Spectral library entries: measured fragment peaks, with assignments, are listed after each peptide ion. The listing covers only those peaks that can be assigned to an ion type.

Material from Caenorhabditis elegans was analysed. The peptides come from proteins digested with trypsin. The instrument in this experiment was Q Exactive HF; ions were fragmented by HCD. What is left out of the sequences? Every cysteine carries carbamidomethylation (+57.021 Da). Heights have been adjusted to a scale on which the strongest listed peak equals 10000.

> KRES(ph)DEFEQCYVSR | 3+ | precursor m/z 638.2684
-----
133.042   958 (C(cam) immonium)
136.076   1180 (Y immonium)
175.119   3137 (y1+)
262.151   4871 (y2+)
299.650   1342 (b5-H3PO4++)
361.219   5811 (y3+)
364.169   943 (b6-H3PO4++)
397.682   1323 (y6-H2O++)
413.161   1425 (b6++)
437.705   2627 (b7-H3PO4++)
502.225   1454 (b8-H3PO4++)
524.283   8511 (y4+)
598.292   1721 (b5-H3PO4+)
615.248   1007 (b9++)
684.313   10000 (y5+)
727.338   1495 (b6-H3PO4+)
795.349   3535 (y6-NH3+)
812.373   6992 (y6+)
825.314   953 (b6+)
874.402   1392 (b7-H3PO4+)
941.413   3762 (y7+)
1003.446   1362 (b8-H3PO4+)
-----
Confidence: almost certain

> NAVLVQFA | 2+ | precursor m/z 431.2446
-----
72.081   2308 (V immonium)
84.045   842 (Q-NH3 immonium)
87.056   419 (a1+)
90.055   724 (y1+)
101.071   1517 (Q immonium)
120.081   10000 (F immonium)
158.093   744 (a2+)
186.087   761 (b2+)
237.123   2222 (y2+)
285.156   2888 (b3+)
398.239   1661 (b4+)
-----
Confidence: almost certain

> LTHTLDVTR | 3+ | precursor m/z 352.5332
-----
74.060   295 (T immonium)
86.097   10000 (L/I immonium)
110.071   1821 (H immonium)
175.119   1582 (y1+)
187.144   508 (a2+)
188.121   308 (y3++)
239.114   1895 (internal TH)
276.167   1246 (y2+)
375.235   1318 (y3+)
435.239   299 (b4-H2O+)
462.749   490 (y8-H2O++)
490.259   1473 (y4+)
603.344   392 (y5+)
704.396   1610 (y6+)
-----
Confidence: almost certain

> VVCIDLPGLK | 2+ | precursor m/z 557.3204
-----
84.081   2947 (K-NH3 immonium)
86.096   10000 (L/I immonium)
129.103   2817 (y1-H2O+)
133.043   1019 (C(cam) immonium)
147.112   753 (y1+)
171.149   7119 (a2+)
199.144   2441 (b2+)
389.152   664 (internal CID)
414.272   4360 (y4+)
642.384   1113 (y6+)
755.465   1038 (y7+)
779.406   8691 (b7-H2O+)
915.499   2363 (y8+)
-----
Confidence: almost certain